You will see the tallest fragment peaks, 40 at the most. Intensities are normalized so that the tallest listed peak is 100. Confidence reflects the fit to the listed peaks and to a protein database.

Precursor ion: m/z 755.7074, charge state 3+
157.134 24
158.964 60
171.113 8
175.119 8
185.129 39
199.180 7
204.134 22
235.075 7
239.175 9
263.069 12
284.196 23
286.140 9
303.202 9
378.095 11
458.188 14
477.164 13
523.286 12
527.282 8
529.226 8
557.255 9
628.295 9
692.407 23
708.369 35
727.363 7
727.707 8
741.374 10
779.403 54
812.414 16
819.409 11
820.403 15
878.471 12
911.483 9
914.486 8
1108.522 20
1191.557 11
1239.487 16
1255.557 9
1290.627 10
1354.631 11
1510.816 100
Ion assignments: 204.134: y2 | 303.202: y3 | 523.286: y5 | 708.369: y7 | 779.403: y8 | 878.471: y9 | 1108.522: y11 | 1255.557: y12 | 1354.631: y13 | 185.129: b2 | 284.196: b3 | 527.282: b6 | 741.374: b8 | 812.414: b9 | 911.483: b10 | 1191.557: y12-CH4SO | 1290.627: y13-CH4SO | 157.134: a2 | 171.113: VA internal | 235.075: M[Oxidation]D-CO internal | 263.069: M[Oxidation]D internal | 286.140: VDA internal | 378.095: M[Oxidation]DD internal | 477.164: VM[Oxidation]DD internal
Possible sequences:
- ALVAGDVDAVVM[Oxidation]DDVAGQGYVGK [99%]
Mods: oxidation on M12
Molecular formula: C97H157N25O35S
Theoretical neutral mass: 2264.0995 Da
Explained intensity: 56%
Bonds covered: 14 of 22
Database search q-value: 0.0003
Measured neutral mass: 2264.100 Da

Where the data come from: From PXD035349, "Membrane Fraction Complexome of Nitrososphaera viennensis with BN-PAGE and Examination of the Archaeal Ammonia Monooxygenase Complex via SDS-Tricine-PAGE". Sample origin: Nitrososphaera viennensis EN76. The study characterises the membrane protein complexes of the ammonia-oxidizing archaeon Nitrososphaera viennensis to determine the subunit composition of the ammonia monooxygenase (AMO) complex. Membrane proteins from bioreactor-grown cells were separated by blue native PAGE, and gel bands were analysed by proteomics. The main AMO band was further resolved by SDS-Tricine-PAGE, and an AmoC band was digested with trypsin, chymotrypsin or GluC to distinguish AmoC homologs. Recorded for this sample: strain: EN76; material: membrane fraction; medium: freshwater medium with ammonium chloride and pyruvate; setting: continuous bioreactor culture; extract: n-dodecyl-beta-D-maltoside solubilised membrane proteins, gel bands. Digestion protease: trypsin. The instrument used was Q Exactive HF. Peaks come from MaxQuant's processed lists, in which most multiply charged fragments are given as 1+.